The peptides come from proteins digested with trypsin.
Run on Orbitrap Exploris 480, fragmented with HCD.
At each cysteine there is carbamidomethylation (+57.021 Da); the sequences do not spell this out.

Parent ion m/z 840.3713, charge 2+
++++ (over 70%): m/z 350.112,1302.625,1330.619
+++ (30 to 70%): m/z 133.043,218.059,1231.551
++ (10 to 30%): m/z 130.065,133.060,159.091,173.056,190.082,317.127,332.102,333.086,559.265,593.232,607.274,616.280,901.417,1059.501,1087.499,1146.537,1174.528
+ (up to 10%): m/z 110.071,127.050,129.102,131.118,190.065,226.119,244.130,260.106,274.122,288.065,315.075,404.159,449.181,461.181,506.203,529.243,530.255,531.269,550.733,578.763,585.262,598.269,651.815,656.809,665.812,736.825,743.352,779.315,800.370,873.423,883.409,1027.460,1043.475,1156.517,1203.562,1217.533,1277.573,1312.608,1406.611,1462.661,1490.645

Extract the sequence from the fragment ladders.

For precursor m/z 840.3713 and charge 2+: neutral mass 1678.728 Da.

y series, reading in from the C-terminus, initial value water plus a proton (19.018):
y1 133.060: +114.042 = N
y2 190.082: +57.022 = G
y3 350.112: +160.030 = C(+57.02)
y4 449.181: +99.069 = V
y5 506.203: +57.022 = G
y6 593.232: +87.029 = S
y7 779.315: +186.083 = W
y? 1277.573: +498.258 = an unassigned stretch
y? 1406.611: +129.038 = E
Last y ion to MH+: 273.12 = a gap that may be C(+57.02) + L/I, or S + W (this step gives no order)

b ions in order from the N-terminus, measured from a proton (1.007):
b2 274.122: +273.115 = a gap that may be C(+57.02) + L/I, or S + W (this step gives no order)
b4 559.265: +285.143 = a gap that may be E + R, or V + W (this step gives no order)
b6 743.352: +184.087 = a gap that may be P + S (this step gives no order)
b7 800.370: +57.018 = G
b8 901.417: +101.047 = T
b9 1087.499: +186.082 = W
b10 1174.528: +87.029 = S
b11 1231.551: +57.023 = G
b12 1330.619: +99.068 = V
b13 1490.645: +160.026 = C(+57.02)
Subtracting water and the last b ion from MH+: 171.08 = a gap that may be G + N (this step gives no order)

b 559.265 plus y 1277.573 differs from the neutral mass plus two protons by 156.10 = R

That gives {273.115}ER{184.087}GTWSGVCGN; these steps do not settle the rest.

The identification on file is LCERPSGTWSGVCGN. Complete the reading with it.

The gap of 273.115 is LC[+57.0215], calculated 273.115.
The gap of 184.087 is PS, calculated 184.085.
The whole peptide comes to 1678.719 Da, against 1678.728 measured.

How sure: 0.99
Peak annotations:
133.06 → y1
190.08 → y2
350.11 → y3
449.18 → y4
506.20 → y5
593.23 → y6
779.32 → y7
1277.57 → y12
1406.61 → y13
274.12 → b2
559.27 → b4
743.35 → b6
800.37 → b7
901.42 → b8
1087.50 → b9
1174.53 → b10
1231.55 → b11
616.28 → b11++
1330.62 → b12
665.81 → b12++
1490.65 → b13
173.06 → y2-NH3
332.10 → y3-H2O
333.09 → y3-NH3
883.41 → b8-H2O
1156.52 → b10-H2O
578.76 → b10-H2O++
607.27 → b11-H2O++
1312.61 → b12-H2O
656.81 → b12-H2O++
736.83 → b13-H2O++
531.27 → a4
873.42 → a8
1059.50 → a9
1146.54 → a10
1203.56 → a11
1302.63 → a12
1462.66 → a13
190.07 → int CG-CO
218.06 → int CG
226.12 → int SGV-H2O
244.13 → int SGV
260.11 → int VC
317.13 → int GVC
404.16 → int SGVC
529.24 → int PSGTW
133.04 → imm. C(cam)
159.09 → imm. W